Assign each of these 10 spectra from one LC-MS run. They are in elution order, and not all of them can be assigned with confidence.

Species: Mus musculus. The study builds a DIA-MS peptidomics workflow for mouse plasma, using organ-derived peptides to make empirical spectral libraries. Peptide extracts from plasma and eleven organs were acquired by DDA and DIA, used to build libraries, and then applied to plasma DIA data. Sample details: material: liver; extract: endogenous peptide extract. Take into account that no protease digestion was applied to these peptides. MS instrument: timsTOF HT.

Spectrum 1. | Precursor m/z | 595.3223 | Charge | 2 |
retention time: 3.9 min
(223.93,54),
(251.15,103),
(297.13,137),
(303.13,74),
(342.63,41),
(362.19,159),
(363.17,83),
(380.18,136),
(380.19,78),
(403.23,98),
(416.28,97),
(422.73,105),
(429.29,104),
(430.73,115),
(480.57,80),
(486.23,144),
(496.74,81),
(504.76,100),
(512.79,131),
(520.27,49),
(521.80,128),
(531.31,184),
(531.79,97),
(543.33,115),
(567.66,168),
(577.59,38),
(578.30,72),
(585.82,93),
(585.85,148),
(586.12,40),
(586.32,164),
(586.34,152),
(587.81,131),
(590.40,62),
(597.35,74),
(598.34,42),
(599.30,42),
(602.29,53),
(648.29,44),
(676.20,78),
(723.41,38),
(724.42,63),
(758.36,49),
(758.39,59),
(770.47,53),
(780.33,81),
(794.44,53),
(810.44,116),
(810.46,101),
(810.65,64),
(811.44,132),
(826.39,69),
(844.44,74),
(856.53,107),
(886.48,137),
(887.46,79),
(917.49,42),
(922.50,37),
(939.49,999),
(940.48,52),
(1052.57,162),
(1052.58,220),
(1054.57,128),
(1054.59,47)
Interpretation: HLESYKKRE (prob. 0.99)
Fragment annotation: 251.15 [b2], 380.19 [b3], 512.79 [b8-H2O++], 521.80 [b8++], 543.33 [y4-NH3], 586.32 [precursor-H2O++], 723.41 [y5], 758.39 [b6], 810.44 [y6], 886.48 [b7], 939.49 [y7], 1052.57 [y8]

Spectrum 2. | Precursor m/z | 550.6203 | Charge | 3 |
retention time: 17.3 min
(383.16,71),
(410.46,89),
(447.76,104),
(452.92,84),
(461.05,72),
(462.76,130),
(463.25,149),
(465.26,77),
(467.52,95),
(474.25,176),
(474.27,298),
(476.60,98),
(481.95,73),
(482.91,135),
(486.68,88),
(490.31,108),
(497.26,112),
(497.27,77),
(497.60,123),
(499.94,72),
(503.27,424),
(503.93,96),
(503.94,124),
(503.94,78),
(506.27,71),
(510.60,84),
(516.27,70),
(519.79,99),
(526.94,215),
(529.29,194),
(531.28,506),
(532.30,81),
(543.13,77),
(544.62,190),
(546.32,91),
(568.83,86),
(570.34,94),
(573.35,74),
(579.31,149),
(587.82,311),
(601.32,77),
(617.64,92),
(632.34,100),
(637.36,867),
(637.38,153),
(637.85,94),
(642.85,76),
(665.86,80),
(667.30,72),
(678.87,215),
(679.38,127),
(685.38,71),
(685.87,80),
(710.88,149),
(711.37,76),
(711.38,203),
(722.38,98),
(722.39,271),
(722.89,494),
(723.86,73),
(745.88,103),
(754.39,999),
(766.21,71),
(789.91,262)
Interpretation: AASM[Oxidation]VLDYTTRRIH (prob. 0.90)
Fragment annotation: 465.26 [y7-NH3++], 474.25 [y11+++], 503.27 [y12+++], 526.94 [y13+++], 529.29 [precursor-CH4SO+++], 531.28 [y8++], 544.62 [precursor-H2O+++], 579.31 [y9-NH3++], 587.82 [y9++], 637.36 [y10++], 710.88 [y11++], 711.38 [y11++ isotope], 722.39 [y12-CH4SO++], 745.88 [y12-NH3++], 754.39 [y12++], 789.91 [y13++]

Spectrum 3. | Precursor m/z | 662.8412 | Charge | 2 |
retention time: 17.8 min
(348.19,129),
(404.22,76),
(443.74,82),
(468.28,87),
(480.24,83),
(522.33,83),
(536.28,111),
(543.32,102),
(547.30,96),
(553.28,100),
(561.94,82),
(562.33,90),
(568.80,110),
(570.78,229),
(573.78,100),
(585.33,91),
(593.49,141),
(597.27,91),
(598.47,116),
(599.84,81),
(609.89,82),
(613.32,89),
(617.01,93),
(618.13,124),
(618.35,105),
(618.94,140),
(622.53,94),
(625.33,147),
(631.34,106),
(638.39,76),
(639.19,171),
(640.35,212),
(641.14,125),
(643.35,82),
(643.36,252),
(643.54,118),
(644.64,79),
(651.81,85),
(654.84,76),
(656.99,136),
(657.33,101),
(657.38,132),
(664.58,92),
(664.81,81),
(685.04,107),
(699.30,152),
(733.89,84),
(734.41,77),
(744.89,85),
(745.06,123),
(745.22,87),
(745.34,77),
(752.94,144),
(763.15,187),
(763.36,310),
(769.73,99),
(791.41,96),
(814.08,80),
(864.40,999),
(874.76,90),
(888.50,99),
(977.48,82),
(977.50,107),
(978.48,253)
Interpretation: LAYLTSESSRPT (prob. 0.90)
Fragment annotation: 348.19 [b3], 480.24 [y9-H2O++], 562.33 [b5], 570.78 [y10++], 631.34 [b6-H2O], 745.34 [y7-H2O], 763.36 [y7], 864.40 [y8], 977.50 [y9]

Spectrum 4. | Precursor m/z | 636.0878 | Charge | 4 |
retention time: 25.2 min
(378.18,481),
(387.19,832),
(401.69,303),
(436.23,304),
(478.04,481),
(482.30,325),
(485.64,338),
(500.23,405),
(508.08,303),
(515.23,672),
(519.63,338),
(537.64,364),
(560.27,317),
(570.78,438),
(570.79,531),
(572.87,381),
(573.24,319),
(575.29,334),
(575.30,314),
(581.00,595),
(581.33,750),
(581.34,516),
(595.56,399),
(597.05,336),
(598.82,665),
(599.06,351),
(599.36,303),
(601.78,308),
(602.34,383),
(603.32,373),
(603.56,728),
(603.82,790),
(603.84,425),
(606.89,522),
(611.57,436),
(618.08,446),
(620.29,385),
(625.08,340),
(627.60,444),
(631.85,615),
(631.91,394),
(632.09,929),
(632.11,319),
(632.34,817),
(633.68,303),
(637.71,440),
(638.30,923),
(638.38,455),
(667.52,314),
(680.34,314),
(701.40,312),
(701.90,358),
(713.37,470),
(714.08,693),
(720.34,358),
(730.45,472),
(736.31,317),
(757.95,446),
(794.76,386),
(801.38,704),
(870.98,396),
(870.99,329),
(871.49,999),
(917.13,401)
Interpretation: EHRSQYPEIEEVVSKKDNKLL (prob. 0.90)
Fragment annotation: 570.78 [b9++], 581.00 [y15+++], 581.33 [y15+++ isotope], 602.34 [y5], 620.29 [b5-H2O], 638.30 [b5], 701.40 [y12++], 701.90 [y12++ isotope], 730.45 [y6], 757.95 [y13++], 801.38 [b6], 870.99 [y15++]

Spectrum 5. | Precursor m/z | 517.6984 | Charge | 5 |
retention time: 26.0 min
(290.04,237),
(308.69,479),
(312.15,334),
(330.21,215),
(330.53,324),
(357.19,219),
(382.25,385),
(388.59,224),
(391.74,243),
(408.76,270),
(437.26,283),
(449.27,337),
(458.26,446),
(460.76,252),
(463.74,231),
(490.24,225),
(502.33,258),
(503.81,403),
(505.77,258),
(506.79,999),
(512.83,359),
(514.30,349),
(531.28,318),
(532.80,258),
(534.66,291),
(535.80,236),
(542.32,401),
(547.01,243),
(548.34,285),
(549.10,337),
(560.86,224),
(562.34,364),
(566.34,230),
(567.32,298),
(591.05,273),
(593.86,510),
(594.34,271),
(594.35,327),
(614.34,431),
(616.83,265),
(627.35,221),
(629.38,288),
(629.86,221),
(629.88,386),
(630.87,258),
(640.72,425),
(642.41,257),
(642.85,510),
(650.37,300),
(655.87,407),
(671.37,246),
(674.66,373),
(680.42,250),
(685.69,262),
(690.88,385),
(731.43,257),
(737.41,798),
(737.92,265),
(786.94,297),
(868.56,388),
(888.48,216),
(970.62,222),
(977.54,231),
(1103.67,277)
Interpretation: AIHKQHLSPVDTAYFRKPLLLH (prob. 0.90)
Fragment annotation: 312.15 [int PVD], 382.25 [y3], 458.26 [b8++], 503.81 [y8-NH3++], 506.79 [b9++], 514.30 [precursor-NH3^5], 531.28 [int HKQH], 593.86 [y9++], 629.38 [y10++], 690.88 [b13-H2O++], 737.41 [y12++], 786.94 [y13++]

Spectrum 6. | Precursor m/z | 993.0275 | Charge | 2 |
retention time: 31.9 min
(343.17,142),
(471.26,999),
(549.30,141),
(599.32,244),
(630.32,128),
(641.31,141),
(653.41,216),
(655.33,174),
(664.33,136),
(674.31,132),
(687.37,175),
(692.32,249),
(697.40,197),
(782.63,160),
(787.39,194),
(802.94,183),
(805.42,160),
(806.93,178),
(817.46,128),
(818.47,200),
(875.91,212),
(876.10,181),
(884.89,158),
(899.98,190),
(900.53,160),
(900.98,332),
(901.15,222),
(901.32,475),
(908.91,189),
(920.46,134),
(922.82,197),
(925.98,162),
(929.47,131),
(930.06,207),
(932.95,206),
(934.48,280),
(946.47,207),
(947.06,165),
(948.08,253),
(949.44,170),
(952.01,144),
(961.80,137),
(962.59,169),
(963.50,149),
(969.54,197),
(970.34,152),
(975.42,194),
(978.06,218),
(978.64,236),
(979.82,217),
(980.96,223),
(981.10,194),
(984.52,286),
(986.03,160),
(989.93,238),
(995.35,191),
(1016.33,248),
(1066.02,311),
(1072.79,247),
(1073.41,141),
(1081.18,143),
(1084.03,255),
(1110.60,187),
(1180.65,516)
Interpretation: VSYLNDLPSQRIQPQQV (prob. 0.90)
Fragment annotation: 471.26 [y4], 599.32 [y5], 664.33 [a6], 674.31 [b6-H2O], 692.32 [b6], 787.39 [b7-H2O], 805.42 [b7], 899.98 [y15++], 925.98 [b16-NH3++], 934.48 [b16++], 984.52 [precursor-NH3++], 1180.65 [y10]

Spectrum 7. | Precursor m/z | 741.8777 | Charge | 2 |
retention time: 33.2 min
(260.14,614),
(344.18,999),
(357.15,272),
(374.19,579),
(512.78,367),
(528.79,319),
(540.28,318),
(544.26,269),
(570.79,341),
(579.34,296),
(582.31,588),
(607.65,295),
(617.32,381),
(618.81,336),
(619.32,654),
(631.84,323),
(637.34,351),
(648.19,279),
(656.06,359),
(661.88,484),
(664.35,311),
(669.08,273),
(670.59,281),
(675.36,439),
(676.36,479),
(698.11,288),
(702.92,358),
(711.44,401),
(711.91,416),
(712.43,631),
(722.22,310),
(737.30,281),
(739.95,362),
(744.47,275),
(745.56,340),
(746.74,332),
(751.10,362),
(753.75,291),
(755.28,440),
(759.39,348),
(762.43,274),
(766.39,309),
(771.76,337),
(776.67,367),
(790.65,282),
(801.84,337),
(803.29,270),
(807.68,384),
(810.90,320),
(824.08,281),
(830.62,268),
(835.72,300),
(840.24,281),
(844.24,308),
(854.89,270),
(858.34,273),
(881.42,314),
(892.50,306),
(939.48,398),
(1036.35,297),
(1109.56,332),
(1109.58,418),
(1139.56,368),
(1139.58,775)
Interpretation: MKNPFAHLAEPLD (prob. 0.99)
Fragment annotation: 260.14 [b2], 344.18 [y3], 357.15 [b3-NH3], 374.19 [b3], 544.26 [y5], 618.81 [b11++], 675.36 [b12++], 676.36 [y12++], 939.48 [b8], 1109.56 [y10], 1139.56 [b10]

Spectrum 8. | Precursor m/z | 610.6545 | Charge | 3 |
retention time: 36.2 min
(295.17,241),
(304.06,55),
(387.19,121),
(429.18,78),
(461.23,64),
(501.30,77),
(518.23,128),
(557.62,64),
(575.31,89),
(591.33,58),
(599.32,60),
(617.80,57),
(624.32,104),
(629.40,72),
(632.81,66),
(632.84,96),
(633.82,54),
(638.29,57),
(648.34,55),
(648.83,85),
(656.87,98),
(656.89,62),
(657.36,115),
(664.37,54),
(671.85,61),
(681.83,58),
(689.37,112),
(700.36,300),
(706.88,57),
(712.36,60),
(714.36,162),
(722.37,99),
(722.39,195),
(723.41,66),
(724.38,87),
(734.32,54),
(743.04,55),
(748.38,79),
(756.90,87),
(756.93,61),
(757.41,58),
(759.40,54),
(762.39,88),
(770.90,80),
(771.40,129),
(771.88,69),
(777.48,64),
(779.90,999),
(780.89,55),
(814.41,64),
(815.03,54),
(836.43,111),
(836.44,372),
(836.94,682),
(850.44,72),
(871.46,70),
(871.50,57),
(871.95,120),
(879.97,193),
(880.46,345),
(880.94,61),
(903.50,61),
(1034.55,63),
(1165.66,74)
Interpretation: ASLDMFNQKTKASLYL (prob. 0.90)
Fragment annotation: 295.17 [y2], 387.19 [b4], 518.23 [b5], 624.32 [b11-NH3++], 648.34 [y11-NH3++], 656.87 [y11++], 722.39 [y12++], 759.40 [b14-H2O++], 770.90 [y13-H2O++], 771.40 [y13-NH3++], 779.90 [y13++], 836.44 [y14++], 836.94 [y14++ isotope], 871.46 [y15-NH3++], 879.97 [y15++], 1165.66 [y10]

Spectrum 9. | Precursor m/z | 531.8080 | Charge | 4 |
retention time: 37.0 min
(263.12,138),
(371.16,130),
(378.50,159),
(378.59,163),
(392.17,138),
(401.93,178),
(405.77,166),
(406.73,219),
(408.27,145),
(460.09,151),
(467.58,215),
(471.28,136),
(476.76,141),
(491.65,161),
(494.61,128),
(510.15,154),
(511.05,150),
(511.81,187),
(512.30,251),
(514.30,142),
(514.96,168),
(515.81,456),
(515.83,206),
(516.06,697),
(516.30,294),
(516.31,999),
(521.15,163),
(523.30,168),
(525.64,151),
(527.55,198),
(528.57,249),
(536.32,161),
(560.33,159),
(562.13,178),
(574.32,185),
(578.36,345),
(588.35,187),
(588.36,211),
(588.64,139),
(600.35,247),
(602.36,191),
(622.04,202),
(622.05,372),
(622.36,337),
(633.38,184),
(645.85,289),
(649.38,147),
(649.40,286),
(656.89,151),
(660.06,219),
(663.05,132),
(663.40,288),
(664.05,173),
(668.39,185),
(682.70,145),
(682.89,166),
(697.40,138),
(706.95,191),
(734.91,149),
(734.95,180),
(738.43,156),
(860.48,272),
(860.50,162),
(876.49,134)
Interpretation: MLM[Oxidation]PKKNRIAIYELLFK (prob. 0.50); alternatively M[Oxidation]LMPKKNRIAIYELLFK (prob. 0.40)
The site of the modification is ambiguous.
Fragment annotation under the best match: 392.17 [b3], 406.73 [y6++], 515.81 [precursor-CH4SO++++], 516.06 [precursor-CH4SO++++ isotope], 516.31 [precursor-CH4SO++++ 2nd isotope], 527.55 [precursor-NH3++++], 578.36 [y14+++], 600.35 [b10++], 633.38 [y10++], 649.40 [y5], 656.89 [b11++], 738.43 [b12++]

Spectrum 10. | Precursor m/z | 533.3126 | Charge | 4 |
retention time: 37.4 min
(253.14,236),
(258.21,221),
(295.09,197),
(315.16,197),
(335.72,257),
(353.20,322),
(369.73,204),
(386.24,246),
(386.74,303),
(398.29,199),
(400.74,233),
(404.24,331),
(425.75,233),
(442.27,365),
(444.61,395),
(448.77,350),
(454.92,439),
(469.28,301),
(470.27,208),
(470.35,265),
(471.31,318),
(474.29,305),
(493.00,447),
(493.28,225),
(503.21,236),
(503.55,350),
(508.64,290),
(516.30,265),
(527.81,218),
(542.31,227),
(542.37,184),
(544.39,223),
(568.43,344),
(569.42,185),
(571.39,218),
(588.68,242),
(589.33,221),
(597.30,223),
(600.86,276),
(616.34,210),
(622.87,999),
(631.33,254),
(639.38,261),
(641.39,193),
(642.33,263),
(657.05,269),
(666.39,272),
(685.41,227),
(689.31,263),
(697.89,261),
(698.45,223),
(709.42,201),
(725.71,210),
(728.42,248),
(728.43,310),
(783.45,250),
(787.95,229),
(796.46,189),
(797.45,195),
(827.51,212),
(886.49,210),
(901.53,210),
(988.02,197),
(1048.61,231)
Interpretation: SAKAKELASPVFEEVKKLVG (prob. 0.90)
Fragment annotation: 442.27 [y8-H2O++], 469.28 [b5-NH3], 516.30 [y9-NH3++], 544.39 [y5], 622.87 [y11++], 666.39 [y12++], 728.43 [b7], 886.49 [b9], 901.53 [y8], 1048.61 [y9]